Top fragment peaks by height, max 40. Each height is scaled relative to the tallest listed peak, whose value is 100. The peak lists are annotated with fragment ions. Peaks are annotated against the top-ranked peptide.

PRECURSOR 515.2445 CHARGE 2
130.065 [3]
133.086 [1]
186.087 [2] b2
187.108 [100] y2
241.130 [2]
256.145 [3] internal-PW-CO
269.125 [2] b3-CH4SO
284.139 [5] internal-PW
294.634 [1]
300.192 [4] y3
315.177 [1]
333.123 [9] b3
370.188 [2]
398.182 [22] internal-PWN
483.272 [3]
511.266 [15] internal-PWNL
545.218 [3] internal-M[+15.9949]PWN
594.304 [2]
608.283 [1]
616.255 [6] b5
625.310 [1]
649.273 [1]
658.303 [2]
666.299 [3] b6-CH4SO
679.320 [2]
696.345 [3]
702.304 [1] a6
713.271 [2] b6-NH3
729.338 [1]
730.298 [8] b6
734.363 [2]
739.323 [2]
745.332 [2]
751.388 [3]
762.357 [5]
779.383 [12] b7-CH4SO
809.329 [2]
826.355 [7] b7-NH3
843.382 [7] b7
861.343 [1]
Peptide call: NAM[+15.9949]PWNLPA - 0.99
Mods: oxidation on M3
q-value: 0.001
Organism: Escherichia coli
Cleavage: one end was not made by the enzyme

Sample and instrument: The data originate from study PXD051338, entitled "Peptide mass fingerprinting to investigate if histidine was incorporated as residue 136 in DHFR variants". Sample source (organism): Escherichia coli. Sample conditions: material: SDS-PAGE gel band of in vitro translated DHFR (PURE system); extract: in-gel Asp-N digest. Protein digestion was performed with Asp-N. MS/MS acquired on Orbitrap Exploris 480.